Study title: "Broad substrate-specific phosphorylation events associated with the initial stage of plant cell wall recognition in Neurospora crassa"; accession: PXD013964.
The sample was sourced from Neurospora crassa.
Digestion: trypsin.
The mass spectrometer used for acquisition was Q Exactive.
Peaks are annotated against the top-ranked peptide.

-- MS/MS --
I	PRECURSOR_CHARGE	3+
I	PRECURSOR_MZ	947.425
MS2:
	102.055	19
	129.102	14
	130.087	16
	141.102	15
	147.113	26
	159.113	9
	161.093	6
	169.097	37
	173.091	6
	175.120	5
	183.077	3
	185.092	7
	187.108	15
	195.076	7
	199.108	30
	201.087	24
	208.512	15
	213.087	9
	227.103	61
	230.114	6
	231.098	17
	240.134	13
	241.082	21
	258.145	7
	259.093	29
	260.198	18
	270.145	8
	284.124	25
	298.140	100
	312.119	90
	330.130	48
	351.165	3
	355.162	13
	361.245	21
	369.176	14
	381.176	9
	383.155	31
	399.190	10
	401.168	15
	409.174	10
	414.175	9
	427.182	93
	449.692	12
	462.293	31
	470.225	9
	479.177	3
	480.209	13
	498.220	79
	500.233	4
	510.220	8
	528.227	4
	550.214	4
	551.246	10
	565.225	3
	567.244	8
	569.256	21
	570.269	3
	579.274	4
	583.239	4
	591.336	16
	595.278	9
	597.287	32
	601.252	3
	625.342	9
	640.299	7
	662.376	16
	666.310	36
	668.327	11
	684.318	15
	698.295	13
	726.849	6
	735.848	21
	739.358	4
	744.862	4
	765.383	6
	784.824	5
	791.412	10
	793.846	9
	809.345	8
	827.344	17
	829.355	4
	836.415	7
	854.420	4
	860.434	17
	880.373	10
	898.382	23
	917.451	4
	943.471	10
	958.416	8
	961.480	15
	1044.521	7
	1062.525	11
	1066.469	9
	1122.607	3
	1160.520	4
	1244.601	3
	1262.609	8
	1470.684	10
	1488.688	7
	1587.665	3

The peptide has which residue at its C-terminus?
That is lysine (K).

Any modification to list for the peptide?
Yes, specifically phosphorylation on S20.

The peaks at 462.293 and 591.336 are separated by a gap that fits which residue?
Subtraction gives 129.043, which matches the residue mass of glutamate (E) (129.043).

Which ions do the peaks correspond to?
147.113 [y1] | 260.198 [y2] | 361.245 [y3] | 462.293 [y4] | 591.336 [y5] | 662.376 [y6] | 791.412 [y7] | 958.416 [y8] | 1160.520 [y10] | 793.846 [y14^2] | 259.093 [b2] | 330.130 [b3] | 401.168 [b4] | 498.220 [b5] | 569.256 [b6] | 698.295 [b7] | 827.344 [b8] | 898.382 [b9] | 129.102 [y1-H2O] | 130.087 [y1-NH3] | 860.434 [y8-H3PO4] | 961.480 [y9-H3PO4] | 1062.525 [y10-H3PO4] | 1262.609 [y12-H3PO4] | 744.862 [y14-H3PO4^2] | 241.082 [b2-H2O] | 312.119 [b3-H2O] | 383.155 [b4-H2O] | 480.209 [b5-H2O] | 551.246 [b6-H2O] | 880.373 [b9-H2O] | 1066.469 [b11-H2O] | 102.055 [a1] | 231.098 [a2] | 470.225 [a5] | 141.102 [internal-AP-CO] | 159.113 [internal-VS-CO] | 169.097 [internal-AP] | 173.091 [internal-EA-CO] | 183.077 [internal-EA-H2O] | 187.108 [internal-VS] | 199.108 [internal-PE-CO] | 201.087 [internal-EA] | 227.103 [internal-PE] | 240.134 [internal-AAP] | 258.145 [internal-AVS] | 298.140 [internal-PAE] | 369.176 [internal-EAAP] | 427.182 [internal-PAEE] | 528.227 [internal-PEAET] | 597.287 [internal-PAEEAV]

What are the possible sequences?
  EEAAPAEEAVSVAPEAETTS[+79.9663]EAETTLK (0.98)

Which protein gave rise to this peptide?
AMP-activated protein kinase glycogen-binding domain-containing protein (NCU06247, Q7SBR0), residues 328 to 354.

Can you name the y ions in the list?
y1, y2, y3, y4, y5, y6, y7, y8, y10 and y14.